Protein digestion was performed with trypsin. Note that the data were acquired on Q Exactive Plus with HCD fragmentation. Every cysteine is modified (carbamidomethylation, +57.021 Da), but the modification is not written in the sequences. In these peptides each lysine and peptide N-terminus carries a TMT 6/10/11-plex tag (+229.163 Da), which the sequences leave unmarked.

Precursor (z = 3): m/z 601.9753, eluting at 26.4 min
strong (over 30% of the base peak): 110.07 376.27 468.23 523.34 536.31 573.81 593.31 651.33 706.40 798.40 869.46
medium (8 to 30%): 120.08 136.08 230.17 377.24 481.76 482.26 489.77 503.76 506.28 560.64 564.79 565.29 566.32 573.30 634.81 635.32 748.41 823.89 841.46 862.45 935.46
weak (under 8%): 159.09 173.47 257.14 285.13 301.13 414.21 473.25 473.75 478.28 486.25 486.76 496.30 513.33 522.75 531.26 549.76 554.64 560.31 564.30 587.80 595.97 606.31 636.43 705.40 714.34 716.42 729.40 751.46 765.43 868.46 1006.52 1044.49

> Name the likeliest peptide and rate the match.
FTN(deam)LYHFDCK, secure, 99%

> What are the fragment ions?
y1: 376.27
y2: 536.31
y3: 651.33
y4: 798.40
y5: 935.46
y5(2+): 468.23
y6(2+): 549.76
y7(2+): 606.31
y9(2+): 714.34
b1: 377.24
b2: 478.28
b3: 593.31
b4: 706.40
b5: 869.46
b6: 1006.52
b6(2+): 503.76
b8(2+): 634.81
a5: 841.46
prec-H2O(3+): 595.97
HF-CO internal: 257.14
HF internal: 285.13
YH internal: 301.13
LYH internal: 414.21
immonium H: 110.07
immonium F: 120.08
immonium Y: 136.08
whole tag: 230.17

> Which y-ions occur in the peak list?
y1, y2, y3, y4, y5, y6, y7 and y9.

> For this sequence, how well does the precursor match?
Theory gives m/z 601.9762; the error is then -1.5 ppm.

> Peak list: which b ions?
b1, b2, b3, b4, b5, b6 and b8.